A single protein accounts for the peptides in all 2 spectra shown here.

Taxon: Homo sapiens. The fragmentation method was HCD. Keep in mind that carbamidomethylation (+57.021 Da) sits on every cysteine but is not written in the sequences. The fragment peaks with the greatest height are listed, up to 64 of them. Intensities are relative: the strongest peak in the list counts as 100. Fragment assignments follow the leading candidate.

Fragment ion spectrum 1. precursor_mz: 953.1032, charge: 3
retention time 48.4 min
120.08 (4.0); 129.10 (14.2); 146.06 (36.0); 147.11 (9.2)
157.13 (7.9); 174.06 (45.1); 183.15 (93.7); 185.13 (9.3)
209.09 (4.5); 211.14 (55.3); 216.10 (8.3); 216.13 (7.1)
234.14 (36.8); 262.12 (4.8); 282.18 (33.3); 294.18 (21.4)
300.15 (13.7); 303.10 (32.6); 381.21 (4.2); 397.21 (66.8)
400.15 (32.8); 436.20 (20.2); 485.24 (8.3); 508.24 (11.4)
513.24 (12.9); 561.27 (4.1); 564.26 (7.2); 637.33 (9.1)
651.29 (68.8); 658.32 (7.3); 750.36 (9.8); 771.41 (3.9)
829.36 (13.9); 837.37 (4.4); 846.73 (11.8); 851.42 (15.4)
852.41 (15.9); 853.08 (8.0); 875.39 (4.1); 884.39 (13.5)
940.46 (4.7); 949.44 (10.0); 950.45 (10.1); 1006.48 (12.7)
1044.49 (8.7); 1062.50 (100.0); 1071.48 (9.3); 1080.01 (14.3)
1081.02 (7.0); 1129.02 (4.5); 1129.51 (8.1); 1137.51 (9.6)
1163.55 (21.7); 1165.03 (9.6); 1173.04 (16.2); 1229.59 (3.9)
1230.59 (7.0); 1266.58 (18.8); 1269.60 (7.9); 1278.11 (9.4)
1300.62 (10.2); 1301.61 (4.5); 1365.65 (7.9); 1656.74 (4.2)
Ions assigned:
* 147.11 = y_1
* 234.14 = y_2
* 436.20 = y_4
* 564.26 = y_5
* 651.29 = y_6
* 750.36 = y_7
* 851.42 = y_8
* 1062.50 = y_10
* 1163.55 = y_11
* 1300.62 = y_12
* 1656.74 = y_15
* 949.44 = y_17^2
* 1006.48 = y_18^2
* 1080.01 = y_19^2
* 1137.51 = y_20^2
* 1173.04 = y_21^2
* 1229.59 = y_22^2
* 1278.11 = y_23^2
* 852.41 = y_23^3
* 174.06 = b_1
* 303.10 = b_2
* 400.15 = b_3
* 513.24 = b_4
* 129.10 = y_1-18
* 216.13 = y_2-18
* 1044.49 = y_10-18
* 884.39 = y_16-17^2
* 940.46 = y_17-18^2
* 1071.48 = y_19-17^2
* 1129.02 = y_20-17^2
* 1269.60 = y_23-17^2
* 146.06 = a_1
* 485.24 = a_4
* 157.13 = int. LA-28
* 183.15 = int. PL-28
* 185.13 = int. LA
* 211.14 = int. PL
* 216.10 = int. NT
* 262.12 = int. FN
* 282.18 = int. PLA
* 300.15 = int. LAD
* 397.21 = int. PLAD
* 658.32 = int. PLADFN
* 120.08 = imm. F
* 1129.51 = y_20-17^2 isotope
Possible sequences:
1. [Acetyl]-MEPLADFNLQNNQHTPNTVSQSDSK - 99%

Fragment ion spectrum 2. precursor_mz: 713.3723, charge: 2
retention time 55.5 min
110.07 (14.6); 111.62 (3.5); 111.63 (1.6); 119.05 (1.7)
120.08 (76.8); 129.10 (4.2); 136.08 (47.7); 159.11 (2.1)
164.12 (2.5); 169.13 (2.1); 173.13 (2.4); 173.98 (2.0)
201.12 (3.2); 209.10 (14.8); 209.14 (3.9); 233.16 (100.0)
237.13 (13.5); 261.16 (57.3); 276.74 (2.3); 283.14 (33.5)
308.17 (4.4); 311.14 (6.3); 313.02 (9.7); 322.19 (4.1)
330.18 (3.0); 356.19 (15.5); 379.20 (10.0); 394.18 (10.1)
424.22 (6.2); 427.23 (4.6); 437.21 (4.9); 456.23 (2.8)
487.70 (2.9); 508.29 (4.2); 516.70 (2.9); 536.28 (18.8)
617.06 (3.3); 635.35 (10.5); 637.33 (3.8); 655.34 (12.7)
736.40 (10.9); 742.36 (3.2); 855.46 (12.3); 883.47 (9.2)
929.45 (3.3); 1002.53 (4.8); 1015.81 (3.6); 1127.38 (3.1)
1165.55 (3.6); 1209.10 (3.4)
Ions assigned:
* 356.19 = y_3
* 427.23 = y_4
* 655.34 = y_6
* 855.46 = y_8
* 1002.53 = y_9
* 261.16 = b_2
* 424.22 = b_3
* 201.12 = y_2-18
* 637.33 = y_6-18
* 736.40 = y_7-18
* 233.16 = a_2
* 209.10 = int. AH
* 209.14 = int. HV-28
* 237.13 = int. HV
* 283.14 = int. FY-28
* 308.17 = int. AHV
* 311.14 = int. FY
* 322.19 = int. IAH
* 437.21 = int. DIAH
* 110.07 = imm. H
* 120.08 = imm. F
* 136.08 = imm. Y
Possible sequences:
1. LFYFTVDIAHVT - 99%

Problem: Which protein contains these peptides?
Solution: tRNA (adenine(37)-N6)-methyltransferase (TRMO, Q9BU70).

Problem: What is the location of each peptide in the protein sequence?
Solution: MEPLADFNLQNNQHTPNTVSQSDSK (170-194), LFYFTVDIAHVT (396-407).

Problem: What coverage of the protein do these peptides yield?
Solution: 37 of 441 residues, which is 8%.